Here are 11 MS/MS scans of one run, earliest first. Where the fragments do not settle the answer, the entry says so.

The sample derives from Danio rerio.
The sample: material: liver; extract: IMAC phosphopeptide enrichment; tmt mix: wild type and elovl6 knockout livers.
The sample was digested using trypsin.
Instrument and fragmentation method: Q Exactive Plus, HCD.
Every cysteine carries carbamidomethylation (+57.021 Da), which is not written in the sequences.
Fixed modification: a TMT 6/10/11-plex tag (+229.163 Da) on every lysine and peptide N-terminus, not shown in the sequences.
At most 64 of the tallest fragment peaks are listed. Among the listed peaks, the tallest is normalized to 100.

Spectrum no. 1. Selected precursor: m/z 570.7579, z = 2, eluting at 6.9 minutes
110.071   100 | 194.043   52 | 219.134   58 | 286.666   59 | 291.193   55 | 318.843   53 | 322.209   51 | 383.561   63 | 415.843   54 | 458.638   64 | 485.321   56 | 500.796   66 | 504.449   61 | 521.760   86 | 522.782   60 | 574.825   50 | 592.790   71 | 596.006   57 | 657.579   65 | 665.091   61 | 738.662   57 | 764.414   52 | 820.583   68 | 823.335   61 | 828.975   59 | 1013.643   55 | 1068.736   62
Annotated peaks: none
ID: no confident match

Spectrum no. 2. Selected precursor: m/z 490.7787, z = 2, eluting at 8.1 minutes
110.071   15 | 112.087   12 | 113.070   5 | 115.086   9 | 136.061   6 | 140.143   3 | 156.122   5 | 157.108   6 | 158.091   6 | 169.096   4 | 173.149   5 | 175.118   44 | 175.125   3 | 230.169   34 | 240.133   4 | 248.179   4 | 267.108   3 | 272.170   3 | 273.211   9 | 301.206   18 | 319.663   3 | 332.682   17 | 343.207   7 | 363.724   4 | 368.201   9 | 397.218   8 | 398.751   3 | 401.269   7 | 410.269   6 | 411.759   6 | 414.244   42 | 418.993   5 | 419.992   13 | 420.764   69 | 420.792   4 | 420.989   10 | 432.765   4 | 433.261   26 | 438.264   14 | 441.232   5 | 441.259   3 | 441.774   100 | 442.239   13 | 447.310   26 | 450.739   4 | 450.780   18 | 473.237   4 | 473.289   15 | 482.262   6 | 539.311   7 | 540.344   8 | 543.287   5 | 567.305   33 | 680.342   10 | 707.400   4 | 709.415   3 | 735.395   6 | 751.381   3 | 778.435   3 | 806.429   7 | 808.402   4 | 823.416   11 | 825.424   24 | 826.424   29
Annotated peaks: y1 175.118, y4 414.244, y5 543.287, y6 680.342, b1 301.206, b2 438.264, b3 567.305, b4^2 332.682, b5 735.395, b5^2 368.201, b6 806.429, y1-18 157.108, y1-17 158.091, y4-17 397.218, a1 273.211, a2 410.269, a3 539.311, a5 707.400, a6 778.435, parent-17^2 482.262, int. PAA 240.133, imm H 110.071, imm R-17 112.087, tag ion 230.169
ID: AHEPAAR
Conf.: very likely

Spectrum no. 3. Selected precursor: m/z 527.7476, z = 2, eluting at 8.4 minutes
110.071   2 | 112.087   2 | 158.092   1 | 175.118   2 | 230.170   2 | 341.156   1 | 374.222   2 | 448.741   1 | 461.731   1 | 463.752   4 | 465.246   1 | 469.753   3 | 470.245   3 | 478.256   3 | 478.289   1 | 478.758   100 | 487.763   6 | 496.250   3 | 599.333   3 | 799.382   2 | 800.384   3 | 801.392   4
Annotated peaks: y1 175.118, b2 374.222, b4 599.333, y1-17 158.092, parent-98^2 478.758, imm R-17 112.087, tag ion 230.170
ID: GSPQGGS[Phospho]R
Conf.: toss-up

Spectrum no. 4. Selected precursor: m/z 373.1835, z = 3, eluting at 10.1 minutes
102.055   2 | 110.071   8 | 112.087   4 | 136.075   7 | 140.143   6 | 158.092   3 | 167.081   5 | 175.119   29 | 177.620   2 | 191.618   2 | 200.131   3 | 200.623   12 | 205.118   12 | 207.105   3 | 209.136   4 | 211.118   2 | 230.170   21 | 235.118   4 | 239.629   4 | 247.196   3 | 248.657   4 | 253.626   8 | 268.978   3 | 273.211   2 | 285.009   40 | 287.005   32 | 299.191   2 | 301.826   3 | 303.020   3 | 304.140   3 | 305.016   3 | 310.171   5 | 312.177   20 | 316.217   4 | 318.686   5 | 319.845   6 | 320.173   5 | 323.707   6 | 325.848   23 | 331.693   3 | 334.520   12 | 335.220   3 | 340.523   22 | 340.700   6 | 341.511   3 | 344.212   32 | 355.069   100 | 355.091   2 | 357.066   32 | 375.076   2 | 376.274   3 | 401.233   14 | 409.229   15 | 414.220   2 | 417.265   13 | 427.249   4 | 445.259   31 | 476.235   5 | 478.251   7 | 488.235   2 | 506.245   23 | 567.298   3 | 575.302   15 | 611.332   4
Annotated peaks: y1 175.119, y2 312.177, y3 409.229, y3^2 205.118, b1 344.212, b2 445.259, y1-17 158.092, y4-98 478.251, y4-98^2 239.629, y5-98 575.302, b2-18 427.249, b4-98 611.332, a1 316.217, a2 417.265, parent-98^3 340.523, imm H 110.071, imm R-17 112.087, tag ion 230.170
ID: NTPS[Phospho]PHR
Conf.: very likely

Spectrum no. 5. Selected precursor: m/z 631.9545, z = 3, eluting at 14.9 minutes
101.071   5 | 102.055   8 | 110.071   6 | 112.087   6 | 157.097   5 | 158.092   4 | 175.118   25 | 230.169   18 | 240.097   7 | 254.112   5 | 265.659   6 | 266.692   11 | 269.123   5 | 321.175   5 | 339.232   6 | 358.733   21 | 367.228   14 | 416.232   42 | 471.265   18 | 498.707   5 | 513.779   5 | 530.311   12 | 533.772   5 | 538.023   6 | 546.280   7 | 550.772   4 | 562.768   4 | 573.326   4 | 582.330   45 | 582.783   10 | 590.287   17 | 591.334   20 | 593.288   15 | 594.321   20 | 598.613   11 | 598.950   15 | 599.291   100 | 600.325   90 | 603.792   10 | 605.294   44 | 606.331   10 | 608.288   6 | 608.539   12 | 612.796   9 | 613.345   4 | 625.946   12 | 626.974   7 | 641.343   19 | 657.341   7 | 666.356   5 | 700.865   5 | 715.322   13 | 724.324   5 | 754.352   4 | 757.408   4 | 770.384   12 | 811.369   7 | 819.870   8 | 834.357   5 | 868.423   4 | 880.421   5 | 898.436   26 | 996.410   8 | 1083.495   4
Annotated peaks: y1 175.118, y4 471.265, y9 996.410, y9^2 498.707, b2 416.232, b4 641.343, b5 770.384, b6 898.436, y1-17 158.092, a4 613.345, parent-98^3 599.291, parent-18^3 625.946, imm Q 101.071, imm E 102.055, imm R-17 112.087, tag ion 230.169
ID: ADPQEQPSSSS[Phospho]PAQR
Conf.: long shot
Other candidates: ADPQEQPSS[Phospho]SSPAQR (long shot); ADPQEQPSSS[Phospho]SPAQR (long shot)
The peaks do not settle the modification site.

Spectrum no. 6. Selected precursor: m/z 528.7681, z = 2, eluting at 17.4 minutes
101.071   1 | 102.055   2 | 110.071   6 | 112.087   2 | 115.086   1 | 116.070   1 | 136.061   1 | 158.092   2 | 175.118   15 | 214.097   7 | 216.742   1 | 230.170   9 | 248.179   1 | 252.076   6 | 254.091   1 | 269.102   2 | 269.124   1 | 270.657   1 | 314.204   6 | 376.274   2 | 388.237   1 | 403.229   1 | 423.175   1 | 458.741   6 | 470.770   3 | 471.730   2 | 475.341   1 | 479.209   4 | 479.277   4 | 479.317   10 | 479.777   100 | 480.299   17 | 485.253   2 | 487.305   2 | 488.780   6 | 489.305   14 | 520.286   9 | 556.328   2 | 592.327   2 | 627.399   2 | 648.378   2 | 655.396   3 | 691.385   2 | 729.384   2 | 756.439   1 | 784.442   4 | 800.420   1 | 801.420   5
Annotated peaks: y1 175.118, y3 403.229, b2 388.237, b3 487.305, y1-17 158.092, b4-98 556.328, b5-98 655.396, b6-98 784.442, parent-98^2 479.777, imm E 102.055, imm R-17 112.087, tag ion 230.170
ID: SAVS[Phospho]VER
Conf.: toss-up

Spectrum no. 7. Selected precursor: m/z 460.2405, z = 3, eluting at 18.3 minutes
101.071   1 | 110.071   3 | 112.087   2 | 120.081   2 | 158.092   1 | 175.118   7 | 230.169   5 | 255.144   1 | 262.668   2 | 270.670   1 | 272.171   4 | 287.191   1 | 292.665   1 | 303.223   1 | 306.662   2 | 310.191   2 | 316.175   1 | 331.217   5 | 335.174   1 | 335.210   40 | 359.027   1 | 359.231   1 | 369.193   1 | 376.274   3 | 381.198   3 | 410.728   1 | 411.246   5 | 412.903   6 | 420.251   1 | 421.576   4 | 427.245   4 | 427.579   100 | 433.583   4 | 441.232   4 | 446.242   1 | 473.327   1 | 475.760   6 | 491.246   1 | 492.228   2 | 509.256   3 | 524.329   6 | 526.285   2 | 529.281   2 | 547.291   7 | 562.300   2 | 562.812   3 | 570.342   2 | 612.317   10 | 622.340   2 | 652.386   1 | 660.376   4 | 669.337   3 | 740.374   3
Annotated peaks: y1 175.118, y2 272.171, y6^2 335.210, b1 331.217, y1-17 158.092, y2-17 255.144, y3-17 411.246, y4-17 524.329, y4-17^2 262.668, y6-17 652.386, y9-98^2 475.760, b4-98 612.317, b5-98 669.337, b6-98 740.374, a1 303.223, parent-98^3 427.579, imm R-17 112.087, tag ion 230.169
ID: TPS[Phospho]DGAIRPR
Conf.: very likely

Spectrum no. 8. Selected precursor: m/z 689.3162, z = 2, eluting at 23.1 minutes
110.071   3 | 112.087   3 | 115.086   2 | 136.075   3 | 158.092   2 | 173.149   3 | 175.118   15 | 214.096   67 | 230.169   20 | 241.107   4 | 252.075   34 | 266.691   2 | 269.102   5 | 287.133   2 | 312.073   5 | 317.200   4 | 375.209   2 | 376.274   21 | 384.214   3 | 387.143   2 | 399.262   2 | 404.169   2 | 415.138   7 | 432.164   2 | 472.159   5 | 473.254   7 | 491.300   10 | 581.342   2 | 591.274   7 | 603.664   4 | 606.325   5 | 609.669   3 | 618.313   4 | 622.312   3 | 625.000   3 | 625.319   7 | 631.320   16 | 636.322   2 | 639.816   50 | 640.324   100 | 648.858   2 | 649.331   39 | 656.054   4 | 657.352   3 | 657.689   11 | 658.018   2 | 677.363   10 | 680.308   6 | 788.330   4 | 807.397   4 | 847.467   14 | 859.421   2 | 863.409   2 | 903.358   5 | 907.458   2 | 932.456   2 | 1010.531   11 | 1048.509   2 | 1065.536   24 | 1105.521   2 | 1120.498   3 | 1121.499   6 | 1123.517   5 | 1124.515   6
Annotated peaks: y1 175.118, y7 807.397, b1 317.200, y1-17 158.092, y2-17 287.133, b3-98 473.254, b7-98 863.409, b9-98 1105.521, parent-98^2 640.324, parent-18^2 680.308, imm R-17 112.087, tag ion 230.169
ID: SSS[Phospho]MTTGLER
Conf.: long shot
Other candidates: SS[Phospho]SMTTGLER (long shot)
The peaks do not settle the modification site.

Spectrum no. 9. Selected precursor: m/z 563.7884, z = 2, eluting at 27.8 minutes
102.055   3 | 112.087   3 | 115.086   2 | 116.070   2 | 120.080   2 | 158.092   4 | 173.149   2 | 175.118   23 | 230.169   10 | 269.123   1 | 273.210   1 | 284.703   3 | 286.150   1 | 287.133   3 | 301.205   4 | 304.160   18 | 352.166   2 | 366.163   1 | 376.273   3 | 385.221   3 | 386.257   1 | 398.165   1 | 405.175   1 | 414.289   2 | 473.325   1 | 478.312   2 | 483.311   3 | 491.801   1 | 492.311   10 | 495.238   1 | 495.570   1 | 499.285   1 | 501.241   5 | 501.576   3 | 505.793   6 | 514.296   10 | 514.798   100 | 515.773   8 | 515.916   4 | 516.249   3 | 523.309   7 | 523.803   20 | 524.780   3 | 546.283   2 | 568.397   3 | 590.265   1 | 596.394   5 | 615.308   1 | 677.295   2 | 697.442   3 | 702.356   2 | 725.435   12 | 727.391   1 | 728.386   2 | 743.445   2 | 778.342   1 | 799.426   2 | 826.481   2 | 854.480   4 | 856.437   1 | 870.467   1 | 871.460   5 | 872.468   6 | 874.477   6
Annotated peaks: y1 175.118, y2 304.160, y4 546.283, b1 301.205, b2 414.289, y1-17 158.092, y2-18 286.150, y2-17 287.133, y5-98 615.308, y6-98 728.386, y6-17^2 405.175, b3-98 483.311, b4-98 596.394, b5-98 725.435, b6-98 854.480, a1 273.210, parent-98^2 514.798, imm E 102.055, imm R-17 112.087, tag ion 230.169
ID: ALS[Phospho]LEER
Conf.: toss-up
Other candidates: ALS[Phospho]IEER (toss-up)
These differ only by I and L, which have the same mass.

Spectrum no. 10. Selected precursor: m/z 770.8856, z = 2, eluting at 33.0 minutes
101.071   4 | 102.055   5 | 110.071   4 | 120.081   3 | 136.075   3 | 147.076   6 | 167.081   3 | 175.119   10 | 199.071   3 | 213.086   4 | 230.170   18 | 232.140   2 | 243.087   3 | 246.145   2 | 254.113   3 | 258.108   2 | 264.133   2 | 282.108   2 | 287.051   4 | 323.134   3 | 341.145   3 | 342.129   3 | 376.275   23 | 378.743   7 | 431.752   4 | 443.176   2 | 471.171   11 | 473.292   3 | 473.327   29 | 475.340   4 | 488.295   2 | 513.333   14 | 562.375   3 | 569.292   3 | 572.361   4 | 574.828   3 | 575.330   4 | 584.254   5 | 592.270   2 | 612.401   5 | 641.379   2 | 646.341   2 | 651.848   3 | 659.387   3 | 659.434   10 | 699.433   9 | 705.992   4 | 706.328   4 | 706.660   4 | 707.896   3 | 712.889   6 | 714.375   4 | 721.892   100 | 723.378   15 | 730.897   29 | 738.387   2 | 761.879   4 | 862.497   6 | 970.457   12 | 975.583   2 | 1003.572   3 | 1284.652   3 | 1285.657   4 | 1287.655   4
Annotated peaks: none
ID: none found

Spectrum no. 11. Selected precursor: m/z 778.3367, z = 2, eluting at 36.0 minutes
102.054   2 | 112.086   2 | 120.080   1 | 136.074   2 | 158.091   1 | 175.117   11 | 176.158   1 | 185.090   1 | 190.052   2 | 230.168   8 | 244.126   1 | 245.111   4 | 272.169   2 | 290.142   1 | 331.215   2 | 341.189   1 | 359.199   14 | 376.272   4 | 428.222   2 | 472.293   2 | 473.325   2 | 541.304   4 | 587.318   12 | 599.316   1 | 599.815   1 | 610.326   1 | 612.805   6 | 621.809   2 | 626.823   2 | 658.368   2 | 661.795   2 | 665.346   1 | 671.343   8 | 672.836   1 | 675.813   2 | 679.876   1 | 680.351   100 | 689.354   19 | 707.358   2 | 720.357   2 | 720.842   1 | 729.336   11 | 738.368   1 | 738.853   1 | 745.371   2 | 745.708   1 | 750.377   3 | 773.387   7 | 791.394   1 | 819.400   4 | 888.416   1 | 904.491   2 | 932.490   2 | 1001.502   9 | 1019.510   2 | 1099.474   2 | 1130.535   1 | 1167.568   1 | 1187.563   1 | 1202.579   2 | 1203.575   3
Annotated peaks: y1 175.117, y3 359.199, b2 472.293, b3 587.318, b4 750.377, y1-17 158.091, y3-18 341.189, y4-98 428.222, y5-98 541.304, b5-98 819.400, b6-98 932.490, b7-98 1099.474, a1 331.215, parent-98^2 729.336, imm E 102.054, imm R-17 112.086, imm Y 136.074, tag ion 230.168
ID: ELDYS[Phospho]LS[Phospho]PSR
Conf.: toss-up